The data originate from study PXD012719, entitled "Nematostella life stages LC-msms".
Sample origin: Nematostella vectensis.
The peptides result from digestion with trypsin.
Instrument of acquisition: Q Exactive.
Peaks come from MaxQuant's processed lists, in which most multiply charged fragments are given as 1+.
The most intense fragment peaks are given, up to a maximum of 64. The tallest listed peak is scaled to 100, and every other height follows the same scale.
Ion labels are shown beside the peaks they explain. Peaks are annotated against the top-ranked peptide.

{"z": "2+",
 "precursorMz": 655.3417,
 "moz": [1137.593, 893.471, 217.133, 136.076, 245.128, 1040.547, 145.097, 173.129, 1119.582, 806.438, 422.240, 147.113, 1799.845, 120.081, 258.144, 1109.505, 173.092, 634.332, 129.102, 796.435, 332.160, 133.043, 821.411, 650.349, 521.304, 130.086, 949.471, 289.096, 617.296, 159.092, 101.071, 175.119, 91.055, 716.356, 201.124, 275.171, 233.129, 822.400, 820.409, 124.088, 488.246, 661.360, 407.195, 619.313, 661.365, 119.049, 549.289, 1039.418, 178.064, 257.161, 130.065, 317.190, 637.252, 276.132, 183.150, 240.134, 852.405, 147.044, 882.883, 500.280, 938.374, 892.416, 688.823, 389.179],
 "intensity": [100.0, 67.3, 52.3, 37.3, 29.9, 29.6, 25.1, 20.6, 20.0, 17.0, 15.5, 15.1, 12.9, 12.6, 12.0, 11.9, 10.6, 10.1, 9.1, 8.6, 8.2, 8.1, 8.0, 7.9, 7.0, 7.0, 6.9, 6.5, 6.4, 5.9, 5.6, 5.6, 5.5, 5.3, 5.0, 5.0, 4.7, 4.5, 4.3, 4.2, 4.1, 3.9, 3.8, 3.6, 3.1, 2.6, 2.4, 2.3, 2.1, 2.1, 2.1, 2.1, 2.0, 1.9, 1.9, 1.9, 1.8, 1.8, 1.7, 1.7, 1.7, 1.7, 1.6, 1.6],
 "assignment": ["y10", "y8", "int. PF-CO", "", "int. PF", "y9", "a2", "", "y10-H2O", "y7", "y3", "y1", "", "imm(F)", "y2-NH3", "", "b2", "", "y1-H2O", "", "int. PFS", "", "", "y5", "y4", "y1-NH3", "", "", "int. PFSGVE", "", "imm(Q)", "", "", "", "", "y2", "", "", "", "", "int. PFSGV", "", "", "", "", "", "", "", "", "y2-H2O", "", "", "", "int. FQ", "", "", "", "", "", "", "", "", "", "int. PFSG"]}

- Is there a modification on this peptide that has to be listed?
  No, there is none to report.

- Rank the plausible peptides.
  TAPFSGVEVFQK
Confidence: 99%
Alternative assignments: none close

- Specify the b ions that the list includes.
  b2.